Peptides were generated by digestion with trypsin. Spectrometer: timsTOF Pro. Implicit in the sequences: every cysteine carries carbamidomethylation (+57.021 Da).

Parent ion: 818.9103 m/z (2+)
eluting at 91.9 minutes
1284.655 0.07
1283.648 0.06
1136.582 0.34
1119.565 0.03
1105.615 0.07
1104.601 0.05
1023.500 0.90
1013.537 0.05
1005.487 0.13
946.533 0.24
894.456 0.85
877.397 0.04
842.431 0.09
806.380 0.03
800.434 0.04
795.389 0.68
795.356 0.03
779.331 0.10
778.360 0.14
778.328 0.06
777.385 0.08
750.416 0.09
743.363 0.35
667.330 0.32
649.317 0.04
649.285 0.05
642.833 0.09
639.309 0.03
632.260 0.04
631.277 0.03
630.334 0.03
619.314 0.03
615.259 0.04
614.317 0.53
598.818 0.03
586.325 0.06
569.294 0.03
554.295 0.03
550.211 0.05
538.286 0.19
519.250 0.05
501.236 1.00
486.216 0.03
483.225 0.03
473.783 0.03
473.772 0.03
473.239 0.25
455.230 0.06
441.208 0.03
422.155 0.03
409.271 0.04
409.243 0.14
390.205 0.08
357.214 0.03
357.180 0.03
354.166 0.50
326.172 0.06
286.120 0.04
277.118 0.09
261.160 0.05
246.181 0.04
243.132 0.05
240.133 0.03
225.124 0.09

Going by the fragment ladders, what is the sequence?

The 2+ precursor at m/z 818.9103 corresponds to a neutral mass of 1635.806 Da.

Stepping through the y ions from the C-terminus, beginning from water plus a proton (19.018):
y2 246.181: +227.163 = a gap that may be K + V (this step gives no order)
y3 409.243: +163.062 = Y
y4 538.286: +129.043 = E
y5 667.330: +129.044 = E
y6 795.389: +128.059 = Q
y7 894.456: +99.067 = V
y8 1023.500: +129.044 = E
y9 1136.582: +113.082 = L/I
y10 1283.648: +147.066 = F
Final y -> MH+: 353.17 = a stretch of undetermined residues

b series, read from the N-terminus, beginning at a proton (1.007):
b? 225.124: +224.117 = a stretch of undetermined residues
b? 354.166: +129.042 = E
b? 501.236: +147.070 = F
b? 614.317: +113.081 = L/I
b? 743.363: +129.046 = E
b? 842.431: +99.068 = V

The steps fix [gap 224.117]EFLEVQEEY[gap 227.163], where a mass stands for residues that they leave open. L stands for leucine or isoleucine, which have the same mass.

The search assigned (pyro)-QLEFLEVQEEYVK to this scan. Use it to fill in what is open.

(pyro)-QL weighs 224.116, for the gap of 224.117.
VK weighs 227.163, for the gap of 227.163.
Whole peptide: calculated 1635.803 Da, measured 1635.806.

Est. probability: 0.99
What each peak is:
* 501.236 = b4
* 1023.500 = y8
* 894.456 = y7
* 795.389 = y6
* 614.317 = b5
* 354.166 = b3
* 743.363 = b6
* 1136.582 = y9
* 667.330 = y5
* 473.239 = a4
* 538.286 = y4
* 778.360 = y6-NH3
* 409.243 = y3
* 1005.487 = y8-H2O
* 225.124 = b2
* 842.431 = b7
* 277.118 = int(EF)
* 777.385 = y6-H2O
* 390.205 = int(LEF)
* 1284.655 = y10 isotope
* 586.325 = a5
* 1283.648 = y10
* 326.172 = a3
* 243.132 = int(LE)
* 261.160 = int(FL)
* 550.211 = int(QEEY)
* 649.317 = y5-H2O
* 246.181 = y2
* 1119.565 = y9-NH3
* 483.225 = b4-H2O
* 422.155 = int(EEY)
* 357.180 = int(EVQ)
* 486.216 = int(EVQE)